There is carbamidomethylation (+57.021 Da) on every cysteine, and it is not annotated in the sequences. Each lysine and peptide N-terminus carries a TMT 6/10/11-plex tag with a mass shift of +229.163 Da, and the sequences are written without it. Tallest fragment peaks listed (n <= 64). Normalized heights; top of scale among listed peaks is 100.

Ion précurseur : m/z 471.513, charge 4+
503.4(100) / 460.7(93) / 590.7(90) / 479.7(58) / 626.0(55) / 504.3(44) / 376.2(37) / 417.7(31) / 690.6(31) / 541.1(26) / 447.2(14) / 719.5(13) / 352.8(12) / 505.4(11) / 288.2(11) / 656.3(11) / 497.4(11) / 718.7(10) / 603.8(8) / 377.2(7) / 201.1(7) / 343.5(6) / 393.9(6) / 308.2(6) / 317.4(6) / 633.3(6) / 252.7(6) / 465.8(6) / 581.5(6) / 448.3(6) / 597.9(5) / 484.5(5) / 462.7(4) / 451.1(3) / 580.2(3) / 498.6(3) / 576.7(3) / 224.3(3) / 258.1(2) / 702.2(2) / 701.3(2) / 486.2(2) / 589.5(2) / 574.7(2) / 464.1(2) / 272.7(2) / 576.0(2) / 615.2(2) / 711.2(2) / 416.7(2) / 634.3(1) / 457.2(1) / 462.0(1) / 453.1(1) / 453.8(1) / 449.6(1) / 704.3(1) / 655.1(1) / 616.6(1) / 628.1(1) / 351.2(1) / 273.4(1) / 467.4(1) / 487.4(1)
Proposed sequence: VHAEN[Deamidated]GELVAEGAK
Probability: 0.85
Alternatives: none
Chemical formula: C76[13C]8H137N19[15N]2O27 | Theoretical neutral mass: 1882.0202 Da | Explained intensity: 37% | Bond coverage: 6 of 13 | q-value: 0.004 | Measured neutral mass: 1882.023 Da | Stretches of unproven order: V1-L8
Labelled peaks: 376.2 y1 | 447.2 y2 | 633.3 y4 | 352.8 y5^2 | 541.1 b8^2 | 590.7 b9^2 | 626.0 b10^2 | 690.6 b11^2 | 718.7 b12^2 | 377.2 y1+i | 448.3 y2+i | 634.3 y4+i

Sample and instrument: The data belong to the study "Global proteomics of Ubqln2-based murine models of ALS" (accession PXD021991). Species listed for the study: Homo sapiens and Mus musculus. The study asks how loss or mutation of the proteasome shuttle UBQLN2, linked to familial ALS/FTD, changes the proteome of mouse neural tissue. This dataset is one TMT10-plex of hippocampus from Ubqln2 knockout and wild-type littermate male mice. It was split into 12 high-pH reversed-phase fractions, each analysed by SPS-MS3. Recorded for this sample: material: hippocampus; tmt channels: Ubqln2 knockout and wild type littermates mixed; method: TMT10-plex SPS-MS3, Orbitrap Fusion; fraction: 7. The digest was prepared with trypsin. These are CID spectra. Fragment masses are of low resolution, good to about 0.5 m/z.